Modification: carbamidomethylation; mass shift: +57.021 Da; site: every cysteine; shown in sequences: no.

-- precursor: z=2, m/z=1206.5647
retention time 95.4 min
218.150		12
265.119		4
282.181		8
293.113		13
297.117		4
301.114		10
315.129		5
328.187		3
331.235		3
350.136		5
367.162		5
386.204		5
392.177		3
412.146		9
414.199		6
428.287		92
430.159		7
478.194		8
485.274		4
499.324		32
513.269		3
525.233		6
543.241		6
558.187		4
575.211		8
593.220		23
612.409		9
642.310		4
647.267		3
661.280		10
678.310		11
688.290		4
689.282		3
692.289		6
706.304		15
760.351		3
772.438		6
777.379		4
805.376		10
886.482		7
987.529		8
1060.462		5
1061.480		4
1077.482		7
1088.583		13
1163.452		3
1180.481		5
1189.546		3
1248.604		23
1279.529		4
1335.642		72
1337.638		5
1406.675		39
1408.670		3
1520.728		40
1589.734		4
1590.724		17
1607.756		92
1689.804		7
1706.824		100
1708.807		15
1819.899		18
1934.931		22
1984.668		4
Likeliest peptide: YEGQDIVSNASCTTNCLAPLAK, firm
Chemical formula: C100H162N28O37S2 | Calculated mass: 2411.1097 Da | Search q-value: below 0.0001 | Precursor neutral mass: 2411.115 Da | Stretches of unproven order: Y1-E2, A21-K22
Fragment assignments:
218.15,y2
265.12,a2
282.18,LAP internal
293.11,b2
297.12,EGQ-H2O internal
301.11,GQD internal
315.13,EGQ internal
328.19,DIV internal
331.24,y3
350.14,b3
414.20,GQDI internal
428.29,y4
430.16,EGQD internal
478.19,b4
499.32,y5
575.21,b5-H2O
593.22,b5
612.41,y6
678.31,a6
688.29,b6-H2O
689.28,b6-NH3
706.30,b6
772.44,y7
777.38,a7
805.38,b7
886.48,y8
987.53,y9
1060.46,b10-NH3
1077.48,b10
1088.58,y10
1248.60,y11
1335.64,y12
1406.68,y13
1520.73,y14
1589.73,y15-H2O
1590.72,y15-NH3
1607.76,y15
1689.80,y16-NH3
1706.82,y16
1819.90,y17
1934.93,y18

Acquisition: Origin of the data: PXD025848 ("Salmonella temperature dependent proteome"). Taxonomy: Salmonella enterica subsp. enterica serovar Typhimurium str. 14028S. Recorded for this sample: strain: 14028s (NCTC 12023); genotype: wild type; material: whole cell lysate; treatment: growth temperature 20 °C; medium: LB medium. The peptides come from proteins digested with trypsin. Acquisition instrument: Q Exactive.